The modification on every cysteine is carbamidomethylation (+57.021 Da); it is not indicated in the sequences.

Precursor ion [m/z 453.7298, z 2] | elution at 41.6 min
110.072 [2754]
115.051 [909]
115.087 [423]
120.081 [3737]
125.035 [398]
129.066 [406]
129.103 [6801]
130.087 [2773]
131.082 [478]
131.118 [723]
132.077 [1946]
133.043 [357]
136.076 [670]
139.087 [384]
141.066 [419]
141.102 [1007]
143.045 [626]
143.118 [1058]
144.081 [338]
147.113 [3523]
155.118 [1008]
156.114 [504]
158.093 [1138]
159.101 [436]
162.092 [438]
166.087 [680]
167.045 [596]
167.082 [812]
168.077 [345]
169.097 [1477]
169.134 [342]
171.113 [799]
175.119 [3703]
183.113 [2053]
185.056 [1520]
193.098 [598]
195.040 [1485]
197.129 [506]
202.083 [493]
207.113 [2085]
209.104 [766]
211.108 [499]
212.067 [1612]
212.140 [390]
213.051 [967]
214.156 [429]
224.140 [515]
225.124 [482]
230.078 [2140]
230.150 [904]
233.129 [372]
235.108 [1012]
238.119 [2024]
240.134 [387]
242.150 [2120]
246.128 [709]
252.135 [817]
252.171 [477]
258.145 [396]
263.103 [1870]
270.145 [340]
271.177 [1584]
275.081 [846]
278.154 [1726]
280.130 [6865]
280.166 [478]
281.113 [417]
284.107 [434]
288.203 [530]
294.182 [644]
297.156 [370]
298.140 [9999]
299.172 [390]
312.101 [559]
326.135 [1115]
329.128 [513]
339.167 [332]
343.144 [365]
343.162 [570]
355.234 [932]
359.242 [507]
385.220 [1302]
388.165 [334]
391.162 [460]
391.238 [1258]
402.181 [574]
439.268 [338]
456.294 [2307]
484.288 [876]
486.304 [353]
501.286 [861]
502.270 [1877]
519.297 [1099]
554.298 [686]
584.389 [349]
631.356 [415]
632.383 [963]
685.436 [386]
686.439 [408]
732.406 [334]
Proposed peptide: NCIQLMK
Conf.: 90%
Mods: only the fixed ones; Chemical formula: C37H67N11O11S2; Theoretical neutral mass: 905.4463 Da; Error: -1.4 ppm; Explained intensity: 20%; Backbone bonds with an ion: 5 of 6; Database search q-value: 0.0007; From protein: Tripeptidyl-peptidase 2 (Tpp2, Q64514); Position in protein: 1230-1236; Species: Mus musculus; Order not shown by the fragments: N1-C2
Assigned peaks: 129.10 [y1-H2O], 130.09 [y1-NH3], 133.04 [Imm-C(cam)], 147.11 [y1], 275.08 [b2], 278.15 [y2], 388.17 [b3], 391.24 [y3], 501.29 [y4-H2O], 502.27 [y4-NH3], 519.30 [y4], 632.38 [y5]

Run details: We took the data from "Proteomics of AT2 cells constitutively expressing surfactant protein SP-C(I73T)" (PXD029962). Origin (species): Mus musculus. Proteolysis was carried out with trypsin. Spectra from Q Exactive HF, fragmentation method HCD.